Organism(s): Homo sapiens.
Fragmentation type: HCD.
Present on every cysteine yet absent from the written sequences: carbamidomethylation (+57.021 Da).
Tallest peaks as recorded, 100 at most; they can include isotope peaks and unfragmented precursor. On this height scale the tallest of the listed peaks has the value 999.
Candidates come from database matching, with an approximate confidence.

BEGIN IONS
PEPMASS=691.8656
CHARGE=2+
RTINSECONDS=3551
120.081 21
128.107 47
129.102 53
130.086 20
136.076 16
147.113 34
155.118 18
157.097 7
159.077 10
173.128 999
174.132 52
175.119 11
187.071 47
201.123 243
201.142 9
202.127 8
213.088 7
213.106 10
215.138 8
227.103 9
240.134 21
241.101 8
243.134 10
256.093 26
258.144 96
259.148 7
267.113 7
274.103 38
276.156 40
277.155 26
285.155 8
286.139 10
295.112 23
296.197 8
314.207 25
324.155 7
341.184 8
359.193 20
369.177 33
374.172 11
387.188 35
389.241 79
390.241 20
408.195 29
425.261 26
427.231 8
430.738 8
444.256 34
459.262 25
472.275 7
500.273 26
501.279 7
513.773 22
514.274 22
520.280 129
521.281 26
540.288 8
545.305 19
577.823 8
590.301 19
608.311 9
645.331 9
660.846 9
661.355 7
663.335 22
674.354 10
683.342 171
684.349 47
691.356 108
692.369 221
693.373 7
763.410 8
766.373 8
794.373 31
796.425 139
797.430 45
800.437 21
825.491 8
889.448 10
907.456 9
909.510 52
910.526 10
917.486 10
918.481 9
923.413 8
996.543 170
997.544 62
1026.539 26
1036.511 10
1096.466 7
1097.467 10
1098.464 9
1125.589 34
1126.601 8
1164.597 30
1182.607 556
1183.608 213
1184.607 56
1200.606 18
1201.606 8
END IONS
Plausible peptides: {"TVGESLLYMLEK": "high"}
Molecular formula: C62H103N13O20S; Calculated mass: 1381.7163 Da; Precursor mass error: +0.2 ppm; Cleavages seen: 10 of 11; Species: Homo sapiens
Ion assignments: y1-H2O (129.102), y1-NH3 (130.086), Imm-Y (136.076), y1 (147.113), internal-VG (157.097), internal-GE-CO (159.077), a2 (173.128), a2 isotope (174.132), internal-GE (187.071), b2 (201.123), b2 isotope (202.127), internal-LE-CO (215.138), b3-H2O (240.134), internal-LE (243.134), internal-GES-H2O (256.093), b3 (258.144), b3 isotope (259.148), internal-GES (274.103), y2 (276.156), internal-LY (277.155), internal-VGE (286.139), internal-YM (295.112), internal-SLL-H2O (296.197), internal-SLL (314.207), a4 (359.193), b4-H2O (369.177), internal-MLE (374.172), b4 (387.188), y3 (389.241), internal-LLY (390.241), internal-LYM (408.195), y4 (520.280), internal-LLYM (521.281), y5 (683.342), y5 isotope (684.349), y6 (796.425), y6 isotope (797.430), y7 (909.510), y8 (996.543), y8 isotope (997.544), y9 (1125.589), y9 isotope (1126.601), y10-H2O (1164.597), y10 (1182.607), y10 isotope (1183.608), y10 2nd isotope (1184.607)